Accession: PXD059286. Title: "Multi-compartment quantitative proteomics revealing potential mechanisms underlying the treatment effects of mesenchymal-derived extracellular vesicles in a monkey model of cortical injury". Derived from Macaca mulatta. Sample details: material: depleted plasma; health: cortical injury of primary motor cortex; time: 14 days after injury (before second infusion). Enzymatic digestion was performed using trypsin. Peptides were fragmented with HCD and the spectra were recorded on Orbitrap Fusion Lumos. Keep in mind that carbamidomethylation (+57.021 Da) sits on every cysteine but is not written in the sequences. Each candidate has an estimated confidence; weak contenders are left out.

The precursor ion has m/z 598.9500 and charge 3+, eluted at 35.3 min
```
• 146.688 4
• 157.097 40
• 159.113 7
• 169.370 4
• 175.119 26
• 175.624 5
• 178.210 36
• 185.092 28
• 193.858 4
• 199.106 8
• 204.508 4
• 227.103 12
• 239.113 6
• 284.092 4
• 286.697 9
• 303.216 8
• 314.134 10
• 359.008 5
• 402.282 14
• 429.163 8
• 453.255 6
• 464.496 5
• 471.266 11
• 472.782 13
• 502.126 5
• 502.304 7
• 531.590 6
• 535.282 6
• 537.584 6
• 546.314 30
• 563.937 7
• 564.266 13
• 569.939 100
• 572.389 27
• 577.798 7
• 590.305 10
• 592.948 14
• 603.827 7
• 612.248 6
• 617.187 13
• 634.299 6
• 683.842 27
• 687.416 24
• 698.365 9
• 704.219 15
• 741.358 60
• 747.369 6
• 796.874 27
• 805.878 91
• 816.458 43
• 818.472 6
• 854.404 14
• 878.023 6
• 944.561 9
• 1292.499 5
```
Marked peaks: 175.119 -> y1 +R | 303.216 -> y2 +K | 402.282 -> y3 +V | 572.389 -> y5 +GL | 286.697 -> y5 2+ | 687.416 -> y6 +D | 816.458 -> y7 +E | 944.561 -> y8 +K | 472.782 -> y8 2+ | 546.314 -> y9 2+ +F | 603.827 -> y10 2+ +D | 683.842 -> y11 2+ +C | 741.358 -> y12 2+ +D | 805.878 -> y13 2+ +E | 537.584 -> y13 3+ | 854.404 -> y14 2+ +P | 569.939 -> y14 3+ | 185.092 -> b2 +SP | 314.134 -> b3 +E | 429.163 -> b4 +D | 704.219 -> b6 +CD | 796.874 -> y13-H2O 2+ | 157.097 -> a2 | 592.948 -> p-H2O 3+ | 199.106 -> int PE-CO | 227.103 -> int PE | 617.187 -> int PEDCD
Best hit: SPEDCDFKEDGLVKR
Estimated probability: 99%
Modified residues: only the fixed ones
Calculated monoisotopic mass: 1793.8254 Da
Precursor mass error: +1.5 ppm
Intensity explained: 77%
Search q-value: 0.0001
Precursor neutral mass: 1793.828 Da
Residues the ladder does not order: G11-L12